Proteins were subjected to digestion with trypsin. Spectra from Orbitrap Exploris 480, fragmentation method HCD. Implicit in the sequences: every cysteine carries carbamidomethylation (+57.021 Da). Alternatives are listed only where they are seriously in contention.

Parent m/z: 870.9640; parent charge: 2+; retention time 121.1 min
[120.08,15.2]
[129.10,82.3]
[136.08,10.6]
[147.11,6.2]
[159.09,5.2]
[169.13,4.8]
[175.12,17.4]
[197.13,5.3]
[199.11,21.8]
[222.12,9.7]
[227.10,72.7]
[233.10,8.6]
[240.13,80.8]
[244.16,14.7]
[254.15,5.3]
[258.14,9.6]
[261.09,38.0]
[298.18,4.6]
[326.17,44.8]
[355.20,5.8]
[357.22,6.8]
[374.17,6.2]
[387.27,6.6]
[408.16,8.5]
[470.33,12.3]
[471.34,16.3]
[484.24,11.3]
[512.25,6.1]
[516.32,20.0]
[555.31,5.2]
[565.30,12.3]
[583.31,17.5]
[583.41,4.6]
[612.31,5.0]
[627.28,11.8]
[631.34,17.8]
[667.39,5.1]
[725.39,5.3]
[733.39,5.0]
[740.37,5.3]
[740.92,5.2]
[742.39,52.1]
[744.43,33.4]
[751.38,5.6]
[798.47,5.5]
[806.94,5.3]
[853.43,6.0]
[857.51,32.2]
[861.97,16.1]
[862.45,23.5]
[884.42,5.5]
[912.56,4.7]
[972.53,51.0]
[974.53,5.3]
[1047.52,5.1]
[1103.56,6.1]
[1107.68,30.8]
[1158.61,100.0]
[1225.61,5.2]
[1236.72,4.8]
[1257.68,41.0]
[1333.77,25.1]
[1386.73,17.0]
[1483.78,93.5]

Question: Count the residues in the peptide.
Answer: Residue count: 14.

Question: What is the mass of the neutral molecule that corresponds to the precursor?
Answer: It comes to 1739.913 Da, via (m/z − 1.00728) × 2.

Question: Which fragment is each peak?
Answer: 175.12 is y1 +R; 387.27 is y3 +VI; 516.32 is y4 +E; 631.34 is y5 +D; 744.43 is y6 +L; 857.51 is y7 +I; 972.53 is y8 +D; 1158.61 is y9 +W; 1257.68 is y10 +V; 1386.73 is y11 +E; 1483.78 is y12 +P; 742.39 is y12 2+; 258.14 is b2 +EK; 355.20 is b3 +P; 484.24 is b4 +E; 583.31 is b5 +V; 884.42 is b7 +WD; 1225.61 is b10 +ILD; 733.39 is y12-H2O 2+; 240.13 is b2-H2O; 565.30 is b5-H2O; 751.38 is b6-H2O; 555.31 is a5; 861.97 is precursor-H2O 2+; 862.45 is precursor-NH3 2+; 199.11 is int(PE-CO); 227.10 is int(PE); 326.17 is int(PEV); 512.25 is int(PEVW); 627.28 is int(PEVWD); 740.37 is int(PEVWDI); 159.09 is imm W

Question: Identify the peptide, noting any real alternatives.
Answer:
  EKPEVWDILDEVIR | 99%

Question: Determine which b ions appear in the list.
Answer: b2, b3, b4, b5, b7 and b10.

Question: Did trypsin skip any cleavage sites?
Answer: It has none.

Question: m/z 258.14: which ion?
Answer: The annotation at m/z 258.14 is b2, which stands for the first 2 residues (EK), charge 1+.

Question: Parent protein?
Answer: DNA-directed RNA polymerase subunit beta' (rpoC, Q1MIE8, Rhizobium johnstonii), residues 406 to 419; the same sequence is also encoded elsewhere (other genes: 1).